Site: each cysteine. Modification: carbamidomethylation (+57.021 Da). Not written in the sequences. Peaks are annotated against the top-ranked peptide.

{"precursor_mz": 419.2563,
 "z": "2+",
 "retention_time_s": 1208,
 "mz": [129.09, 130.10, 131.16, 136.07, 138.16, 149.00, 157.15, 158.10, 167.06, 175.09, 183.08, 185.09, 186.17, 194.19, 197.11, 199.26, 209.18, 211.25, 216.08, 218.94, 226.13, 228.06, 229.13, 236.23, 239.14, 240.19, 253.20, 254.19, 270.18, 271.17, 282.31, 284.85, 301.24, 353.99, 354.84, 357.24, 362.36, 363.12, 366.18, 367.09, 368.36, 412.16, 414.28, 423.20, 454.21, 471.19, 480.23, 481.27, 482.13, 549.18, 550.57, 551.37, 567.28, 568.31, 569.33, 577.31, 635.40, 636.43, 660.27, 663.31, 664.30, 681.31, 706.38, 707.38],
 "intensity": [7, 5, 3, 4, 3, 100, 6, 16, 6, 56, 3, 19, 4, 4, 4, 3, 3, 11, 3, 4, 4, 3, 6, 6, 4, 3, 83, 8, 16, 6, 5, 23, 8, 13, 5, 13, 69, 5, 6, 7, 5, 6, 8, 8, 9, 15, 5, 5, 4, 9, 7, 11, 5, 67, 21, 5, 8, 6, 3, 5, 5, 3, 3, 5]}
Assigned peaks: 253.20 b2-NH3; 568.31 y5; 175.09 y1; 284.85 y5++; 569.33 y5 M+1; 270.18 b2; 158.10 y1-NH3; 471.19 y4; 357.24 y3-NH3; 454.21 y4-NH3; 635.40 a6; 229.13 y2-NH3; 663.31 b6; 707.38 y6-NH3
Peptide call: LRPPQAR
Chance of being right: 95%
Alternative assignments: none
Modifications: none
Chemical formula: C36H64N14O9
Calculated mass: 836.4981 Da
Share of listed intensity explained: 44%
Bond coverage: 3 of 6
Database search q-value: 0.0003
Species: Mycolicibacterium smegmatis
Observed mass: 836.498 Da
Stretches of unproven order: L1-R2, P4-A6

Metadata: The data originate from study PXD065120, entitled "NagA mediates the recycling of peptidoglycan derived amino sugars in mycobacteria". This sample is of Mycolicibacterium smegmatis origin. Recorded for this sample: material: whole cells; medium: Middlebrook 7H9; time: mid-exponential phase (OD600 0.8); genotype: nagA deletion mutant. Proteins were proteolysed with trypsin. Run on Orbitrap Fusion. Expect fragment mass errors of up to 0.5 m/z.